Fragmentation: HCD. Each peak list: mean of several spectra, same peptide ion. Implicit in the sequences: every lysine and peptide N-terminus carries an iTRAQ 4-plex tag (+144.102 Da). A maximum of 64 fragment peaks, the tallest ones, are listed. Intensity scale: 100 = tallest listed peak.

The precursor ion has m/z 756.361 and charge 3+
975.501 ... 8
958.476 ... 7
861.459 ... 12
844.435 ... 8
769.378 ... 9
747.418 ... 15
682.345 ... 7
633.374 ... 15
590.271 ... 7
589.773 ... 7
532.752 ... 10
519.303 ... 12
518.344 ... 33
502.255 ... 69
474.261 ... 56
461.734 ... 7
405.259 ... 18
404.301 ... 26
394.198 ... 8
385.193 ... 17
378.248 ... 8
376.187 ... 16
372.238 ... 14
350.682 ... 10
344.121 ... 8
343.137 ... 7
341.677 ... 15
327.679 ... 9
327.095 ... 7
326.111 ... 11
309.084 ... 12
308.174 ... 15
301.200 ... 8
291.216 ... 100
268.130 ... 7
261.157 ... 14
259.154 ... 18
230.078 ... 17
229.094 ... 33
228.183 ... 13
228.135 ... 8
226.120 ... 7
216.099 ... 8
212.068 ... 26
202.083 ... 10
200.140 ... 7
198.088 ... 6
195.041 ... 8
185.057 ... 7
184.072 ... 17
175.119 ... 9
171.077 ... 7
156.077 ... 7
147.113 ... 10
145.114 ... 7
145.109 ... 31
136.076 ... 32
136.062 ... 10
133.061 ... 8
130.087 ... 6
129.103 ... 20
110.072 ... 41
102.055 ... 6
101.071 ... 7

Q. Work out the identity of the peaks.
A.
ion	m/z
y1 +K	291.22
y2 +L	404.30
y3 +N	518.34
y4 +D	633.37
y5 +N	747.42
y6 +N	861.46
y7 +N	975.50
b1 +Y	308.17
b3 +GH	502.26
b5^2+ +PT	350.68
b6^2+ +S	394.20
b8^2+ +YN	532.75
b9^2+ +N	589.77
y6-NH3	844.44
y7-NH3	958.48
b5-H2O	682.35
b5-H2O^2+	341.68
b6-H2O	769.38
b6-H2O^2+	385.19
a3	474.26
internal NL-CO	200.14
internal ND-CO	202.08
internal NL	228.14
internal NN	229.09
internal ND	230.08
internal NNN	343.14
internal NND	344.12
H immonium	110.07
Y immonium	136.08
tag ion	145.11
b9^2+ M+1	590.27

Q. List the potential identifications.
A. YGHPTSYNNNNNNDNLK 99%